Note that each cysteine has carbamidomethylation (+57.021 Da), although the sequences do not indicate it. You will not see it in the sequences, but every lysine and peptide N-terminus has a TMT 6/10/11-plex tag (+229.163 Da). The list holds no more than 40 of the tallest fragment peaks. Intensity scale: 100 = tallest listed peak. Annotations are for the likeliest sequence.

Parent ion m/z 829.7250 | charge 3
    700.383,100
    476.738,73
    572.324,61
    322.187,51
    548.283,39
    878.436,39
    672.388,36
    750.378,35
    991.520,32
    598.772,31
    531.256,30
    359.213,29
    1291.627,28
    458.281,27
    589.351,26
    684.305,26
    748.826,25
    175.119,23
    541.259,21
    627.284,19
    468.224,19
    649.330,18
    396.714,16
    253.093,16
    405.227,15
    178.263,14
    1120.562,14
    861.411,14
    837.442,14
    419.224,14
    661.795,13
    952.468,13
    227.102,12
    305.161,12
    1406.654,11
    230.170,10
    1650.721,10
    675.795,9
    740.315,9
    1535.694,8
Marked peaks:
175.119	y1 +R
322.187	y2 +F
548.283	y4 +PE
649.330	y5 +T
750.378	y6 +T
878.436	y7 +Q
991.520	y8 +L
1120.562	y9 +E
1291.627	y11 +GN
1406.654	y12 +D
1535.694	y13 +E
1650.721	y14 +D
359.213	b1 +E
458.281	b2 +V
572.324	b3 +N
700.383	b4 +Q
837.442	b5 +H
419.224	b5^2+
952.468	b6 +D
476.738	b6^2+
541.259	b7^2+ +E
598.772	b8^2+ +D
627.284	b9^2+ +G
684.305	b10^2+ +N
748.826	b11^2+ +E
305.161	y2-NH3
531.256	y4-NH3
861.411	y7-NH3
468.224	b6-NH3^2+
675.795	b10-NH3^2+
740.315	b11-NH3^2+
672.388	a4
227.102	internal-PE
253.093	internal-HD
230.170	whole tag
Top candidate: EVNQHDEDGNELQTTPEFR, very strong, 99%
Chemical formula: C101[13C]4H160N29[15N]O40
Theoretical neutral mass: 2486.1513 Da
Intensity explained: 92%
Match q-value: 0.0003
Protein match: Protein CUSTOS (CUNH12orf43, A0A9J7FZM6)
Stretches of unproven order: P16-E17

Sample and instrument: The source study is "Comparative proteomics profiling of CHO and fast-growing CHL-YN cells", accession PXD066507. The sample originates from Cricetulus griseus. Sample conditions: tmt channels: CHO-K1-IgG cells, CHL-YN-IgG cells, lung tissue (triplicates); fraction: 23. Protease: trypsin. Fragmentation was carried out by HCD, with Orbitrap Fusion Lumos as the instrument.